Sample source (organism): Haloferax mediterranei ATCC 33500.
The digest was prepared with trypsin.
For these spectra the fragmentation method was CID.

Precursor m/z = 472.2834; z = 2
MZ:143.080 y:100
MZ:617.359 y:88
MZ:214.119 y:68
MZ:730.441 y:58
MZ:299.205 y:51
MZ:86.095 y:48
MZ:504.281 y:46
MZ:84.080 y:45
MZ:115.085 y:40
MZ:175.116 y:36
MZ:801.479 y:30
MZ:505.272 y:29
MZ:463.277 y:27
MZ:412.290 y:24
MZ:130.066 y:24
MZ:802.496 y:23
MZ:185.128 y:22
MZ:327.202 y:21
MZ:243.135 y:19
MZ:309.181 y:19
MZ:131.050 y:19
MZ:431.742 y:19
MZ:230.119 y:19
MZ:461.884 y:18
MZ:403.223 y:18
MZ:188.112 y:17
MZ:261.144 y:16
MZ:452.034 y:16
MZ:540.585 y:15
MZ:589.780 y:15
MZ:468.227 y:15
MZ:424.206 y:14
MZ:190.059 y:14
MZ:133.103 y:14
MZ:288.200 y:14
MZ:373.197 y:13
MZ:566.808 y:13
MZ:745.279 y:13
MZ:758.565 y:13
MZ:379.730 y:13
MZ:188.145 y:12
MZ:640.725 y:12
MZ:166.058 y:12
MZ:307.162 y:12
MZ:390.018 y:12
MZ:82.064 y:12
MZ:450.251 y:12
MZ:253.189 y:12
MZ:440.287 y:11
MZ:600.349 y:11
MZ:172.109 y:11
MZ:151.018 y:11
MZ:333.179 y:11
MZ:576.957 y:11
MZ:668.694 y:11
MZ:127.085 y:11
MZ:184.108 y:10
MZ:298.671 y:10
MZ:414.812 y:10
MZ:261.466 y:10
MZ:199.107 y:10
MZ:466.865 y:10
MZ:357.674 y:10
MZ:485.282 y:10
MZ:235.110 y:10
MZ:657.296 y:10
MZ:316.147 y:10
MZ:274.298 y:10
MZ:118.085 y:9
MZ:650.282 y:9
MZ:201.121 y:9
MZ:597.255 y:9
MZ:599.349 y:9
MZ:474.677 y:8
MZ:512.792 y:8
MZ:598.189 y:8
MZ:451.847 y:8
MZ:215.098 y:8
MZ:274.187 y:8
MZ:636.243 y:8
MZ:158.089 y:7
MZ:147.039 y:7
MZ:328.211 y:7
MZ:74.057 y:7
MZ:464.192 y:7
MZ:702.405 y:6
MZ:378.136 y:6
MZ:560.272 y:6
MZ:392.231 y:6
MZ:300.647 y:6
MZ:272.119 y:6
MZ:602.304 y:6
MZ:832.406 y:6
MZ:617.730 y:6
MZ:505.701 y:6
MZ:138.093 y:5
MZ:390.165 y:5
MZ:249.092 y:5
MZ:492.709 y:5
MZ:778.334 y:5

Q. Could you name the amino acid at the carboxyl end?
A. Arginine (R).

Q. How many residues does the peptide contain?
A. The peptide is 9 residues long.

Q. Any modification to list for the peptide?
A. Nope.

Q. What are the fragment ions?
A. 86.095 is imm L/I | 115.085 is a2 | 143.080 is b2 | 158.089 is y1-NH3 | 175.116 is y1 | 214.119 is b3 | 274.187 is y2 | 299.205 is a4 | 309.181 is y5^2 | 327.202 is b4 | 403.223 is y3 | 412.290 is a5 | 440.287 is b5 | 463.277 is precursor-H2O^2 | 504.281 is y4 | 599.349 is y5-H2O | 617.359 is y5 | 730.441 is y6 | 801.479 is y7

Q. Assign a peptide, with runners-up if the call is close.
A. AAALLTEVR
Probability correct: 0.99
Could also be: nothing close

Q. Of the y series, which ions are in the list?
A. y1, y2, y3, y4, y5, y6 and y7.